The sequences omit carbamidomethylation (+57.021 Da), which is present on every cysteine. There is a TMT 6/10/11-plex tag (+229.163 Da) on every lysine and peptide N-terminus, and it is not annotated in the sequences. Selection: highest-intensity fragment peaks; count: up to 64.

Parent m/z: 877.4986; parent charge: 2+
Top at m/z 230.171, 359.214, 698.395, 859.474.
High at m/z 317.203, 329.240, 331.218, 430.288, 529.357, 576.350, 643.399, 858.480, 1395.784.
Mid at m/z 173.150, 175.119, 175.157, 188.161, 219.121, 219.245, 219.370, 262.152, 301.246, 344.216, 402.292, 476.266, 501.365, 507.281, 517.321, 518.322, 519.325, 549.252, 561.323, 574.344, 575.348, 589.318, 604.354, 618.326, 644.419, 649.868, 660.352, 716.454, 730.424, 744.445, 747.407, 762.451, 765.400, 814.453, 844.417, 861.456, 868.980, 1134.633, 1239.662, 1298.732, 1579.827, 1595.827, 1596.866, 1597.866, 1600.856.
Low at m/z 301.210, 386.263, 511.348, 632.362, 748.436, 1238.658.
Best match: EPPKPEQVESR
Est. probability: 0.98
Mods: only the fixed ones; Calculated monoisotopic mass: 1752.9776 Da; Precursor error: +2.9 ppm; Explained intensity: 39%; Backbone bonds with an ion: 6 of 10; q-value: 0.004; From protein: Perilipin-3 (PLIN3, O60664); Protein positions: 315-325; Taxon: Homo sapiens; Neutral mass: 1752.983 Da; Order not fixed by the main ion series: P3-K4, P5-E6, Q7-E9
Annotated peaks: 175.119 y1 +R, 262.152 y2 +S, 618.326 y5 +QVE, 844.417 y7 +PE, 1298.732 y9 +PK, 649.868 y9(2+), 1395.784 y10 +P, 698.395 y10(2+), 359.214 b1 +E, 331.218 a1, 868.980 prec-NH3(2+), 230.171 whole tag

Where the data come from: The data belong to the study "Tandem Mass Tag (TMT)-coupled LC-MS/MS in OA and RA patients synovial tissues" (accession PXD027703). Origin (species): Homo sapiens. Recorded for this sample: run type: fraction series; material: synovial tissue; mixed groups: rheumatoid arthritis pools and osteoarthritis pools; extract: high pH reversed-phase peptide fraction. The peptides come from proteins digested with trypsin. Instrument used: Q Exactive. Fragmentation used: HCD.